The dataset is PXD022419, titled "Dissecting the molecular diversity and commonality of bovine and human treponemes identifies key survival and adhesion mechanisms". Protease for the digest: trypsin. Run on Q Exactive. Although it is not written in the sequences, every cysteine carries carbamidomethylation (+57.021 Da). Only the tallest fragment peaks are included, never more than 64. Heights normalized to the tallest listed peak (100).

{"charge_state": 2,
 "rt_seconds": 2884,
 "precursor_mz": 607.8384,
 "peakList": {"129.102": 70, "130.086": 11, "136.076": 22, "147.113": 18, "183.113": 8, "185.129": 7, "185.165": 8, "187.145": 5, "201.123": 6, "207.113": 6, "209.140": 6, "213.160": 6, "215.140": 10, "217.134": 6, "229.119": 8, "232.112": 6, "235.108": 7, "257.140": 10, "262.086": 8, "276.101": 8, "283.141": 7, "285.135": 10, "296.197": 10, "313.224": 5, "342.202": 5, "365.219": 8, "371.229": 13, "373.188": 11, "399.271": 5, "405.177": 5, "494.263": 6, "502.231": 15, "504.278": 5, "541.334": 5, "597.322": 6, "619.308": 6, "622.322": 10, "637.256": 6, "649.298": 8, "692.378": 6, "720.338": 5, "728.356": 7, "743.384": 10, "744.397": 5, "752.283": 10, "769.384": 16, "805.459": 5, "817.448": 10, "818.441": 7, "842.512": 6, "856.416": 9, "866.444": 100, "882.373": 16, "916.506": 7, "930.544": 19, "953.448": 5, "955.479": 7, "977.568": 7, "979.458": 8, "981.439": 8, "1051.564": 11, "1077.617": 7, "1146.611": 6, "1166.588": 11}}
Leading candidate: HFAQIMQVLK
Conf.: highly likely, 90%
Elemental formula: C56H91N15O13S | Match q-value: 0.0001 | Precursor neutral mass: 1213.662 Da | Residues whose order the peaks leave open: A3-I5
Marked peaks: {"y1": 147.113, "y8": 930.544, "y9": 1077.617, "b2": 285.135, "b5": 597.322, "b6": 728.356, "b7": 856.416, "b8": 955.479, "y1-H2O": 129.102, "y1-NH3": 130.086, "a2": 257.140}
Probably mixed in: KALVELDGKPFQEFAK, 3+, precursor 607.34. Ions: b3 313.224, y3 365.219, y4 494.263, b5 541.334, y5 622.322, y7 866.444, y9 1051.564, y10 1166.588